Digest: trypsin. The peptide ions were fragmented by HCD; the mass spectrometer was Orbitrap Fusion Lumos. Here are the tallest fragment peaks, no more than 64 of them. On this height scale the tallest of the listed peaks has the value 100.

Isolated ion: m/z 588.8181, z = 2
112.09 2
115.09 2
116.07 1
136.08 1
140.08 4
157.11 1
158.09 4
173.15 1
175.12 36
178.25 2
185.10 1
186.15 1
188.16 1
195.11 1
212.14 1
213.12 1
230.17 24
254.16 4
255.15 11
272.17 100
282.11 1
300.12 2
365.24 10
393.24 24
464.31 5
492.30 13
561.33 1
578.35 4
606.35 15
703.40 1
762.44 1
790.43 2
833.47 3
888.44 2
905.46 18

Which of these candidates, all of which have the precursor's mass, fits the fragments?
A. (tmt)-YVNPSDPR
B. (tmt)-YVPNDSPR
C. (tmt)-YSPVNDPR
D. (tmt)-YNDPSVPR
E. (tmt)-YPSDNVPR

A: (tmt)-YVNPSDPR. Matched b and y fragment ions: 8 for A, 6 for B, 5 for C, 4 for D and 4 for E.

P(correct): 99%
Ion assignments: y1 = 175.12, y2 = 272.17, b1 = 393.24, b2 = 492.30, b3 = 606.35, b4 = 703.40, b5 = 790.43, b6 = 905.46, y1-18 = 157.11, y1-17 = 158.09, y2-18 = 254.16, y2-17 = 255.15, b6-17 = 888.44, a1 = 365.24, a2 = 464.31, a3 = 578.35, a5 = 762.44, PSD-18 internal = 282.11, PSD internal = 300.12, R-17 immonium = 112.09, Y immonium = 136.08, cleaved tag = 230.17